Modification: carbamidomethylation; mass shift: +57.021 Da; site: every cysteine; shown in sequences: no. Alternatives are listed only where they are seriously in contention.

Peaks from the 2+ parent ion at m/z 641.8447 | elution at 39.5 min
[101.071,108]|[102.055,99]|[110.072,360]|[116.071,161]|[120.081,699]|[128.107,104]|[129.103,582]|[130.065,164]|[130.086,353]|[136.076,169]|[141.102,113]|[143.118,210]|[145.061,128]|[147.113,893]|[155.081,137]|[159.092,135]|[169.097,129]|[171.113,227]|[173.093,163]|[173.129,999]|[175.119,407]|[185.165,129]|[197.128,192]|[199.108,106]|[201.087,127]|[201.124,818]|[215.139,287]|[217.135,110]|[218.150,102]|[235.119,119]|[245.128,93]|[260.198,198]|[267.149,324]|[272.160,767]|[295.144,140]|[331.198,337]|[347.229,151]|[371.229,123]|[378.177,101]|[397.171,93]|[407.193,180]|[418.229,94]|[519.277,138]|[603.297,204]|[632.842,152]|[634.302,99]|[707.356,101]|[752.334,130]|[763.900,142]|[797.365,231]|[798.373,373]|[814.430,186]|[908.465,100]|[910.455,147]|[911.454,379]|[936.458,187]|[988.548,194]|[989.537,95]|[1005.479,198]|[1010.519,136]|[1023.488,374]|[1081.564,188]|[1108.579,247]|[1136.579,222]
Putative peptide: FFEGRDLASLK
Posterior probability: 99%
Elemental formula: C59H91N15O17; Calculated monoisotopic mass: 1281.6717 Da; Explained intensity: 35%; Backbone bonds with an ion: 5 of 10; Precursor neutral mass: 1281.675 Da; Stretches of unproven order: E3-D6, L7-A8
Assigned peaks: 147.113 [y1] | 260.198 [y2] | 347.229 [y3] | 988.548 [y9] | 295.144 [b2] | 752.334 [b6] | 936.458 [b8] | 1023.488 [b9] | 1136.579 [b10] | 129.103 [y1-18] | 130.086 [y1-17] | 1005.479 [b9-18] | 267.149 [a2] | 908.465 [a8] | 1108.579 [a10] | 632.842 [precursor-18(2+)] | 102.055 [Imm-E] | 120.081 [Imm-F]
Apparently also in the isolation window: SLAVIYDTSPSK [z=2] - 201.124 [b2] | 272.160 [b3] | 331.198 [y3] | 371.229 [b4] | 418.229 [y4] | 519.277 [y5] | 634.302 [y6] | 797.365 [y7] | 910.455 [y8]

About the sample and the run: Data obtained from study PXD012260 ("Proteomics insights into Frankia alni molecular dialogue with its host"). Sample species: Frankia alni ACN14a. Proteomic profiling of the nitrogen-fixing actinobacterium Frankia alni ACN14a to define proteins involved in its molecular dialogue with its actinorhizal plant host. Sample conditions: strain: ACN14a. The proteins had been digested by trypsin. The spectra were recorded on Q Exactive.